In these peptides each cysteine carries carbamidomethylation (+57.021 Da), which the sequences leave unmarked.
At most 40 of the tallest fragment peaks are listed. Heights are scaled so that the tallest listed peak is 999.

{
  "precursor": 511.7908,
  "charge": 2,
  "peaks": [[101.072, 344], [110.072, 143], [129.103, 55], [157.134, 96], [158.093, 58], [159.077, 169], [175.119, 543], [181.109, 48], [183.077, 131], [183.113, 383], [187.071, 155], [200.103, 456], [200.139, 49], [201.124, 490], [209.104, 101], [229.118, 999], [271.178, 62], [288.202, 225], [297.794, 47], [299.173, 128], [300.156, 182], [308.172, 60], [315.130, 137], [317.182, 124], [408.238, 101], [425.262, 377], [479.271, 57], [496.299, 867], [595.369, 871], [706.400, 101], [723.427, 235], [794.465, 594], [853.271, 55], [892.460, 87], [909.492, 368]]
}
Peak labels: b2 at 229.118; y5 at 595.369; y4 at 496.299; y7 at 794.465; y1 at 175.119; a2 at 201.124; int(AQ) at 200.103; y3 at 425.262; y8 at 909.492; imm. Q at 101.072; y6 at 723.427; y2 at 288.202; b3 at 300.156; int(DA-CO) at 159.077; int(DA) at 187.071; imm. H at 110.072; int(DAQ) at 315.130; int(AQV) at 299.173; int(AH) at 209.104; y3-NH3 at 408.238; y6-NH3 at 706.400; y8-NH3 at 892.460; y2-NH3 at 271.178; int(VAH) at 308.172; y1-NH3 at 158.093; y4-NH3 at 479.271; int(AH-CO) at 181.109
Possible peptides:
- LDAQVAHLR, very high, 99%
Modifications: none
Elemental formula: C44H75N15O13
Theoretical neutral mass: 1021.5669 Da
Mass error: +0.2 ppm
Intensity explained: 89%
Backbone bonds with an ion: 8 of 8
Precursor neutral mass: 1021.567 Da

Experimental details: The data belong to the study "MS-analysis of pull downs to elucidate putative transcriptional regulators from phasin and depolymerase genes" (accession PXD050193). Organism of origin: Cupriavidus necator H16. Sample conditions: strain: Re2058/pCB113 (derived from H16); material: promoter pull-down eluate from crude protein extract; medium: mineral salts medium with canola oil and urea; treatment: promoter DNA pull-down. Peptides were produced with trypsin as the protease. Note that the instrument was Q Exactive HF. The software merged each recognised isotope cluster into one peak at charge 1.